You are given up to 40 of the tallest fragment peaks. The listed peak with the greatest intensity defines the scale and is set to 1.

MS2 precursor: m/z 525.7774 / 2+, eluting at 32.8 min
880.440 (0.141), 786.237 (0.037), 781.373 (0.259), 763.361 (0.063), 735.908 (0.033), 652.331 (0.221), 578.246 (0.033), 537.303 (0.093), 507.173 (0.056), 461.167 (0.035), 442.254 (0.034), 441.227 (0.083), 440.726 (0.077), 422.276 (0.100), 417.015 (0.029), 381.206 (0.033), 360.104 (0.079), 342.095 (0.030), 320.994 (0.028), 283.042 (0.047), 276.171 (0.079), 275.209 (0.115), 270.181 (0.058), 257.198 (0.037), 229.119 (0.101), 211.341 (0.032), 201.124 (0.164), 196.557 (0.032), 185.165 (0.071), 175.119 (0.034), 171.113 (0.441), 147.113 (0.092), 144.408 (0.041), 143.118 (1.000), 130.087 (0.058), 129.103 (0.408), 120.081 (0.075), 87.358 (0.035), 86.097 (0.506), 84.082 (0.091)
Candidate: GLVEDDFKK
Confidence: secure
Close rivals: none found
Modified residues: none
Elemental formula: C47H75N11O16
Mass error: +0.9 ppm
Share of listed intensity explained: 89%
Protein match: Serine hydroxymethyltransferase (SHMT1, A0A671WIA5)
Residues: 413-421
Protein's organism: Sparus aurata
Order taken from the database: G1-L2
Fragment annotation: K-NH3 immonium = 84.082, L/I immonium = 86.097, F immonium = 120.081, y1-H2O = 129.103, y1-NH3 = 130.087, a2 = 143.118, y1 = 147.113, b2 = 171.113, VE-CO internal = 201.124, VE internal = 229.119, y2-H2O = 257.198, b3 = 270.181, y2 = 275.209, FK internal = 276.171, EDD-H2O internal = 342.095, EDD internal = 360.104, y3 = 422.276, y7(2+) = 440.726, y7(2+) M+1 = 441.227, EDDF internal = 507.173, y4 = 537.303, y5 = 652.331, y6-H2O = 763.361, y6 = 781.373, y7 = 880.440

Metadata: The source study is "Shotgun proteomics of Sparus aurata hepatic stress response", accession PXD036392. Taxon: Sparus aurata. Label-free shotgun proteomics of gilthead seabream liver to characterise the hepatic stress response. Three separate trials (overcrowding, repeated net handling with air exposure, and hypoxia) each compared a control group with a challenged group in triplicate tanks, with two fish sampled per tank. Conditions of this sample: material: liver; trial: overcrowding; time: 54 days. Proteins were subjected to digestion with trypsin. These spectra were measured on Q Exactive.